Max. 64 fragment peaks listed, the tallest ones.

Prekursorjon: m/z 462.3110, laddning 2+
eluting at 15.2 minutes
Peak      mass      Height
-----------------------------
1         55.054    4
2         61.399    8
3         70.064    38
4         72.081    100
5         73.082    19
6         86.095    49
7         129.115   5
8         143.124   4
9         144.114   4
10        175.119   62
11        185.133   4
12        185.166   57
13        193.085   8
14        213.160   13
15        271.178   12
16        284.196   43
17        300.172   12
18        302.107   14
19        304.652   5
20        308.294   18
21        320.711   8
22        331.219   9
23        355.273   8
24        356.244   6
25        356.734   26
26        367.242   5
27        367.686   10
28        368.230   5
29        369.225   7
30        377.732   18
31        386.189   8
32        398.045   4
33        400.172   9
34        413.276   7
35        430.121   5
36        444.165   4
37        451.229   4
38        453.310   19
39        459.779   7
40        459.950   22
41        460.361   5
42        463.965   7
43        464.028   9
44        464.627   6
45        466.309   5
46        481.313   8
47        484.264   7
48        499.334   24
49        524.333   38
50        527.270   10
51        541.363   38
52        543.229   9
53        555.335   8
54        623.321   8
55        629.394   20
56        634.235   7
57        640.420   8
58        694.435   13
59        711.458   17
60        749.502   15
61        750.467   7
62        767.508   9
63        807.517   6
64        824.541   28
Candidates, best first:
1. VLAVPLRR: 99%
Monoisotopic mass: 922.6076 Da
Precursor error: -0.2 ppm
Share of listed intensity explained: 59%
Cleavages seen: 6 of 7
From protein: H1.7 linker histone, pseudo (A0A9L0T5M4)
Protein positions: 25-32
Neutral mass: 922.607 Da
Order taken from the database: P5-L6
Peak annotations: 70.064 [immonium P]; 72.081 [immonium V]; 86.095 [immonium L/I]; 175.119 [y1]; 185.166 [a2]; 213.160 [b2]; 271.178 [y4²⁺]; 284.196 [b3]; 320.711 [y5²⁺]; 331.219 [y2]; 367.242 [internal-PLR]; 453.310 [precursor-H2O²⁺]; 466.309 [internal-VPLR]; 524.333 [y4-NH3]; 541.363 [y4]; 640.420 [y5]; 694.435 [y6-NH3]; 711.458 [y6]; 749.502 [b7]; 807.517 [y7-NH3]; 824.541 [y7]

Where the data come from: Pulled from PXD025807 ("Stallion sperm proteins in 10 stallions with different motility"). The biological source of the sample is Equus caballus. Recorded for this sample: material: spermatozoa; method: reversed-phase UHPLC, positive ESI, Q-TOF, auto MS/MS, label-free. Proteolysis was carried out with trypsin. Dissociation method: CID.